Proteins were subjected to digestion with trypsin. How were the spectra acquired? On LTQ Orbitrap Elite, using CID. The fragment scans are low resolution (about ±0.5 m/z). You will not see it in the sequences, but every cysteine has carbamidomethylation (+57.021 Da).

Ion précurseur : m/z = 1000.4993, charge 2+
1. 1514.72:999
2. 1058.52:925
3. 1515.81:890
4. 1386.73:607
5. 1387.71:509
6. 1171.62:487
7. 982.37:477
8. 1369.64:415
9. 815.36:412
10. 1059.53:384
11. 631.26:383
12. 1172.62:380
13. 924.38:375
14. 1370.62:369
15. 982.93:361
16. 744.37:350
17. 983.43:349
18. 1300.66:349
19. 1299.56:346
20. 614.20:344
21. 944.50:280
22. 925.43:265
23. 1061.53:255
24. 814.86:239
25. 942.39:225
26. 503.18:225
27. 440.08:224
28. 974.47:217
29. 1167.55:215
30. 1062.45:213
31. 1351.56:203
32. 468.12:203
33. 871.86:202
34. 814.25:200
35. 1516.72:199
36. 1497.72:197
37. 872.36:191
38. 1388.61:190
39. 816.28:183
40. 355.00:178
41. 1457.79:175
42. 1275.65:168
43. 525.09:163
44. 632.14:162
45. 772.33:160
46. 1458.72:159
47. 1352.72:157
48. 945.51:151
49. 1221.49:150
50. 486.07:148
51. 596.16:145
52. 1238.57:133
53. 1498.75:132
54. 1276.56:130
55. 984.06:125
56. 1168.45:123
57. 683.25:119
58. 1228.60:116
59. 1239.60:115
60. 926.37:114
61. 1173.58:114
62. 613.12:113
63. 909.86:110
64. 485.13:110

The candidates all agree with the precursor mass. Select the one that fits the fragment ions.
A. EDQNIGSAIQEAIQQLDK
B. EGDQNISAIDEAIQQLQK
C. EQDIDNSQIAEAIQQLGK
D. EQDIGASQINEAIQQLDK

D, peptide EQDIGASQINEAIQQLDK.

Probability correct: 99%
Peak assignments:
  503.18 y4
  631.26 y5
  744.37 y6
  815.36 y7
  944.50 y8
  1058.52 y9
  1171.62 y10
  1299.56 y11
  1386.73 y12
  1457.79 y13
  1514.72 y14
  871.86 y16++
  486.07 b4
  614.20 b6
  942.39 b9
  1369.64 b13
  485.13 y4-H2O
  355.00 b3-H2O
  468.12 b4-H2O
  525.09 b5-H2O
  596.16 b6-H2O
  683.25 b7-H2O
  924.38 b9-H2O
  1167.55 b11-H2O
  1238.57 b12-H2O
  1351.56 b13-H2O
  1497.72 b14 or y14-NH3
  632.14 y5 iso1
  816.28 y7 iso1
  925.43 b9-H2O iso1
  945.51 y8 iso1
  1059.53 y9 iso1
  1172.62 y10 iso1
  1239.60 b12-H2O iso1
  1300.66 y11 iso1
  1352.72 b13-H2O iso1
  1370.62 b13 iso1
  1387.71 y12 iso1
  1458.72 y13 iso1
  1515.81 y14 iso1